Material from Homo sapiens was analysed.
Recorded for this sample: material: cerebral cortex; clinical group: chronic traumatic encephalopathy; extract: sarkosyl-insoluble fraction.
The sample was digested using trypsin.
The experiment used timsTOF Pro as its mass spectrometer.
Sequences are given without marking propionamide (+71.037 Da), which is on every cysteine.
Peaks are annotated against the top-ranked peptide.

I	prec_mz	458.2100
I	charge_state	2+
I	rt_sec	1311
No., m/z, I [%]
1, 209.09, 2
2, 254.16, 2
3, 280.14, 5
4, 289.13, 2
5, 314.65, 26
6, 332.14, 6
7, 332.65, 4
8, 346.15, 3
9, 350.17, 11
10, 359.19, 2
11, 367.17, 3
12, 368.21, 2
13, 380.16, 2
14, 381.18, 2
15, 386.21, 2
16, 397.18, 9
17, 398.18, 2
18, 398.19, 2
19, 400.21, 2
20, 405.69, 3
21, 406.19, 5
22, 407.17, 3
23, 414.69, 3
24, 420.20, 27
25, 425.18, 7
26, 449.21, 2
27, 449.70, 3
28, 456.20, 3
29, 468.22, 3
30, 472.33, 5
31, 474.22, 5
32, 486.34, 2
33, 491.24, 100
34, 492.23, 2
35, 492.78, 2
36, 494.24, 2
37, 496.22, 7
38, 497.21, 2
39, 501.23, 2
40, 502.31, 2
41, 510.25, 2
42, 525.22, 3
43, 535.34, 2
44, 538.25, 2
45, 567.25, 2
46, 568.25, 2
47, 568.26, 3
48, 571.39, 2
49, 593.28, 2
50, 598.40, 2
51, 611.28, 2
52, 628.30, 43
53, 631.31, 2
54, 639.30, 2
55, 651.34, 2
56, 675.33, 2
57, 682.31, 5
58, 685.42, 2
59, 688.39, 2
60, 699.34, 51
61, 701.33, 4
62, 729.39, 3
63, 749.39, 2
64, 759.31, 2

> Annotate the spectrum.
420.20	y3+
491.24	y4+
628.30	y5+
314.65	y5++
699.34	y6+
350.17	y6++
414.69	y7++
425.18	b4+
496.22	b5+
567.25	b6+
332.14	y2-NH3+
474.22	y4-NH3+
611.28	y5-NH3+
682.31	y6-NH3+
405.69	y7-H2O++
407.17	b4-H2O+
397.18	a4+
468.22	a5+
449.21	precursor-H2O++
449.70	precursor-NH3++
280.14	AHA internal

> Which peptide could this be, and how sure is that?
1. SEAHAACR - 0.99

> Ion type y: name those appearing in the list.
y3, y4, y5, y6 and y7.